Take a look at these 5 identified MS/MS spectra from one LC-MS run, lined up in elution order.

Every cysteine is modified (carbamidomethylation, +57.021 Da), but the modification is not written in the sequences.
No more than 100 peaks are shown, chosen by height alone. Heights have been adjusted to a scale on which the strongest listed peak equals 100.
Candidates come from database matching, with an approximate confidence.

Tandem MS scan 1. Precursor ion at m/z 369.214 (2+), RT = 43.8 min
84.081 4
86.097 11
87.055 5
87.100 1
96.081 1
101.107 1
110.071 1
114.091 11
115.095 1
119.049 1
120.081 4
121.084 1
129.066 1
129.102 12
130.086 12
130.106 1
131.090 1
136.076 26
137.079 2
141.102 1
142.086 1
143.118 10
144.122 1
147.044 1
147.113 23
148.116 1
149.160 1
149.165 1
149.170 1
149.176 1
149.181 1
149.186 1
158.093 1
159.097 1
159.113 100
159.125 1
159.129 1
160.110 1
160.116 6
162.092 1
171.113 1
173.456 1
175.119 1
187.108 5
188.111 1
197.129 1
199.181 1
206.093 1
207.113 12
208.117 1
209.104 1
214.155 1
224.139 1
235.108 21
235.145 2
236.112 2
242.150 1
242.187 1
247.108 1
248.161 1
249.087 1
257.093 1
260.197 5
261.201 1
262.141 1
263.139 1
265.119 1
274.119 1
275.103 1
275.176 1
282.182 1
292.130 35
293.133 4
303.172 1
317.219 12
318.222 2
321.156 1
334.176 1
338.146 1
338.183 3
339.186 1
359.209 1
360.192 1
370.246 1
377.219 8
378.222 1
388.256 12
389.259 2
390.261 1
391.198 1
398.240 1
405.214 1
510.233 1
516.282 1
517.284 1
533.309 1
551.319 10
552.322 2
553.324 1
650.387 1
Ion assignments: a2 159.113 | int. YAG 292.130 | Imm-Y 136.076 | y1 147.113 | int. YA 235.108 | y3 317.219 | int. YA-CO 207.113 | y4 388.256 | y1-H2O 129.102 | y1-NH3 130.086 | Imm-L/I 86.097 | int. GI-CO 143.118 | y5 551.319 | y2 260.197 | b2 187.108 | int. YAG isotope 293.133 | Imm-K-NH3 84.081 | y5 isotope 552.322 | int. YA isotope 236.112 | y4 isotope 389.259 | Imm-Y isotope 137.079 | int. VY-CO 235.145 | y3 isotope 318.222 | int. YA-CO isotope 208.117 | int. GI 171.113 | y2-H2O 242.187 | y1 isotope 148.116 | int. YAGI 405.214 | int. AGI 242.150 | y1-NH3 isotope 131.090 | y2 isotope 261.201 | int. VY 263.139 | y1-H2O isotope 130.106 | int. GI-CO isotope 144.122 | int. VYAG 391.198 | Imm-L/I isotope 87.100 | int. AG 129.066 | y4-H2O 370.246 | b2 isotope 188.111 | y5 2nd isotope 553.324 | Imm-K 101.107 | int. VYA 334.176 | y4 2nd isotope 390.261 | y6 650.387
Candidate sequences:
1. SVYAGIK (99%)

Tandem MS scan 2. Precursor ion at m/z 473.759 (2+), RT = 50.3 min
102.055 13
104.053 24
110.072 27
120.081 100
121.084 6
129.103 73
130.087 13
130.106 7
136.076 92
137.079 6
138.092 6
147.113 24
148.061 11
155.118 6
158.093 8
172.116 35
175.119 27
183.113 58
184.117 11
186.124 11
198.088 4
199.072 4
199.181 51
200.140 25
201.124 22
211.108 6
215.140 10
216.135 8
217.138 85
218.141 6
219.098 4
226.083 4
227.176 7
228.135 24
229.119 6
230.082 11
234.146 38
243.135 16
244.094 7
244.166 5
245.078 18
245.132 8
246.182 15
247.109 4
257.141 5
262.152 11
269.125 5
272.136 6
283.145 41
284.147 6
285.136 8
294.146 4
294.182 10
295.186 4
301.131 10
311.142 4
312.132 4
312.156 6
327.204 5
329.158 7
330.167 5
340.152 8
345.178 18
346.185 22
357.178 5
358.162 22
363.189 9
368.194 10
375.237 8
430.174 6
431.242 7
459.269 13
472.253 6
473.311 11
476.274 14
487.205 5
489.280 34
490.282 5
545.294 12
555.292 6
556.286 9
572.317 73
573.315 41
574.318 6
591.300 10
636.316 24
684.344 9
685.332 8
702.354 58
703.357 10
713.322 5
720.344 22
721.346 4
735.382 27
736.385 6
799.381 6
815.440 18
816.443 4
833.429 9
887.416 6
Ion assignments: y1-H2O 129.103 | a2 199.181 | y2 234.146 | y1 147.113 | y6 720.344 | y3-H2O 345.178 | y4 476.274 | Imm-E 102.055 | y1-NH3 130.087 | y5 591.300 | y3 363.189 | y7 833.429 | y2-H2O 216.135 | y1-H2O isotope 130.106 | b2 227.176 | y6 isotope 721.346
Candidate sequences:
1. IIEDLESK (90%)
Apparently also in the isolation window: MLENLGNR (2+, m/z 473.74): y1 175.119 | b2 245.132 | y3 346.185 | y4 459.269 | y5 573.315 | y6 702.354 | y7 815.440

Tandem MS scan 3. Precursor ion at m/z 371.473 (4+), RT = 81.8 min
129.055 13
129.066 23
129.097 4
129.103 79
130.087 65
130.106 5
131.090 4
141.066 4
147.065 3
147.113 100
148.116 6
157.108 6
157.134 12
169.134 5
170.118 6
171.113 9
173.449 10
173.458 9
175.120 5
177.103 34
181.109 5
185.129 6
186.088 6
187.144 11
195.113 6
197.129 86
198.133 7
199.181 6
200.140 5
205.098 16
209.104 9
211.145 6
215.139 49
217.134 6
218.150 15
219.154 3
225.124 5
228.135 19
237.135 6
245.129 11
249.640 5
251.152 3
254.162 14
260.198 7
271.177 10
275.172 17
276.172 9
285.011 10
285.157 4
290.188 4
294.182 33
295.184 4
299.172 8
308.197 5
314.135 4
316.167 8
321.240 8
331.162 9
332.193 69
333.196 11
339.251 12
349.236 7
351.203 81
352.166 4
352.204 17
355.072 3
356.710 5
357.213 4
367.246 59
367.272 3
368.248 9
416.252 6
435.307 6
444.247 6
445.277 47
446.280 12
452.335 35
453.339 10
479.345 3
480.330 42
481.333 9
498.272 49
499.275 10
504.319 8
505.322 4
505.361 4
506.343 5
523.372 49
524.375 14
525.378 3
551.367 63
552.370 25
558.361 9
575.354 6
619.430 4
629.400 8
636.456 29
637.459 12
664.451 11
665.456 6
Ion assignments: y1 147.113 | y1-H2O 129.103 | y1-NH3 130.087 | b3 331.162 | y4 504.319 | y2 260.198 | y1 isotope 148.116 | b4 444.247 | a4 416.252 | y5 575.354 | y6^2+ 356.710 | y1-H2O isotope 130.106 | y4 isotope 505.322 | b3-NH3 314.135 | y6^2+ isotope 357.213 | y1-NH3 isotope 131.090
Candidate sequences:
1. KSDIITLHAPFIK (90%)
Apparently also in the isolation window: RPLIAILGGAK (3+, m/z 370.25): y2 218.150 | b2 254.162 | y3 275.172 | y4 332.193 | b3 367.246 | y5 445.277 | b4 480.330 | b5 551.367 | y6 558.361 | y7 629.400 | b6 664.451

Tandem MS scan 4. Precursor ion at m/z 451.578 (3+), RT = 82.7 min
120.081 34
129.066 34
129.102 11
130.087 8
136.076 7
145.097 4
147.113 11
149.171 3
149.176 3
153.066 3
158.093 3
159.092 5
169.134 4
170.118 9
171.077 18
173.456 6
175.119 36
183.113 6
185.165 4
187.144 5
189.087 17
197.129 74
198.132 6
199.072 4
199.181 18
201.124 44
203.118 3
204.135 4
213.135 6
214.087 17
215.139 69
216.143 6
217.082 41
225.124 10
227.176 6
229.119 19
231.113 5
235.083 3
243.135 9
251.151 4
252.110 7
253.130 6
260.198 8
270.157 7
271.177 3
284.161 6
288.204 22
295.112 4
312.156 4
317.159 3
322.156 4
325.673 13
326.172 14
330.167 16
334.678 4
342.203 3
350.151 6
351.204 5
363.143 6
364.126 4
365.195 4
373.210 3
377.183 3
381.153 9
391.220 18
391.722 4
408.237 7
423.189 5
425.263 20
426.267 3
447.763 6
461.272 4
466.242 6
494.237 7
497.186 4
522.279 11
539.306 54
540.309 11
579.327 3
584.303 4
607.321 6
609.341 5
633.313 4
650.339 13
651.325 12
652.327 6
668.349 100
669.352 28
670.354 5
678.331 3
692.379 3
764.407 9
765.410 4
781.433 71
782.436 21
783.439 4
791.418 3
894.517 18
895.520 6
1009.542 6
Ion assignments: y5 668.349 | y6 781.433 | a2 215.139 | y4 539.306 | int. DL-CO 201.124 | int. TD 217.082 | y1 175.119 | y5 isotope 669.352 | y2 288.204 | y6 isotope 782.436 | y3 425.263 | int. DL 229.119 | y7 894.517 | y6^2+ 391.220 | int. LL-CO 199.181 | int. TD-CO 189.087 | int. ITD 330.167 | b3-H2O 326.172 | y5-H2O 650.339 | y5-H2O^2+ 325.673 | y5-NH3 651.325 | y4 isotope 540.309 | y4-NH3 522.279 | b2-H2O 225.124 | y6-NH3 764.407 | b2 243.135 | int. ENH 381.153 | int. LENH 494.237 | y3-NH3 408.237 | y4^2+ 270.157 | int. NH 252.110 | y7 isotope 895.520 | y8 1009.542 | y3^2+ 213.135 | y5-NH3 isotope 652.327 | int. ENH-H2O 363.143 | int. LL 227.176 | y7^2+ 447.763 | a2 isotope 216.143 | y5 2nd isotope 670.354 | int. ITD-H2O 312.156 | y5^2+ 334.678 | int. NHI 365.195 | y6 2nd isotope 783.439 | y6^2+ isotope 391.722 | y6-NH3 isotope 765.410 | int. TD-H2O 199.072 | int. HI 251.151 | y1-NH3 158.093 | y3 isotope 426.267 | y2-NH3 271.177 | int. DLL 342.203
Candidate sequences:
1. EITDLLENHIR (99%)

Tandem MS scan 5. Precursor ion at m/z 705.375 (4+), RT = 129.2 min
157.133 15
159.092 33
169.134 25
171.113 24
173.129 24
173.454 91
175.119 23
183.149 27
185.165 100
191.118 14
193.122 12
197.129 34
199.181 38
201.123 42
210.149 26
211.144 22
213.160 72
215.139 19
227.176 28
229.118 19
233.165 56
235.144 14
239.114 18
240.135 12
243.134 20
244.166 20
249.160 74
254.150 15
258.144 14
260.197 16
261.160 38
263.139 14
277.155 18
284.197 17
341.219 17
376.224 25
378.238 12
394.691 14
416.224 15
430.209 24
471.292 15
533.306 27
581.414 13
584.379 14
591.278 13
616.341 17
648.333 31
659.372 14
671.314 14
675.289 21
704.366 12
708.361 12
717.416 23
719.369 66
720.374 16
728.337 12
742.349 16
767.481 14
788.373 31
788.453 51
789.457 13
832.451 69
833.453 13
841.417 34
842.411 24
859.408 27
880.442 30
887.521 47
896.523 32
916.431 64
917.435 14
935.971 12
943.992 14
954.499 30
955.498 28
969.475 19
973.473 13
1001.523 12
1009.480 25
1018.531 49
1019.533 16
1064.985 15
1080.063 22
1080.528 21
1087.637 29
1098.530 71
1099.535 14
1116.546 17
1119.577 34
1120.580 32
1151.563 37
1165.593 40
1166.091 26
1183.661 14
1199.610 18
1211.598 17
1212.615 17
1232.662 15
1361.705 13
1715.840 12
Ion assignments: a2 185.165 | b2 213.160 | y7 832.451 | y6 719.369 | y8 1018.531 | y20^2+ 1165.593 | y9 1119.577 | Imm-W 159.092 | y9 isotope 1120.580 | y5 648.333 | y4 533.306 | y20^2+ isotope 1166.091 | b3 376.224 | y8 isotope 1019.533 | y6 isotope 720.374 | b4-H2O 471.292 | y10 1232.662 | y2-H2O 258.144 | y15^2+ 943.992 | y11 1361.705 | y7 isotope 833.453
Candidate sequences:
1. IVYLGDGITHFQLELTWLADRTEK (99%)

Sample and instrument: Organism of origin: Fusobacterium nucleatum subsp. nucleatum ATCC 23726. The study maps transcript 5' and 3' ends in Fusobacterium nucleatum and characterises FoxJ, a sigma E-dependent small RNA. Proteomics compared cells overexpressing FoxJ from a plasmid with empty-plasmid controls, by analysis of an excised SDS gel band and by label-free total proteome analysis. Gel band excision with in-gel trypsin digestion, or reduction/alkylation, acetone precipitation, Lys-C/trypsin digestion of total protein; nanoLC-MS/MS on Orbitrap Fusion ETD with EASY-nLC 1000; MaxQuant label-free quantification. The sample: strain: ATCC 23726; material: cells; genome: NZ_CP028109.1. Cleaved with trypsin. MS2 spectra: HCD, acquired on Orbitrap Fusion.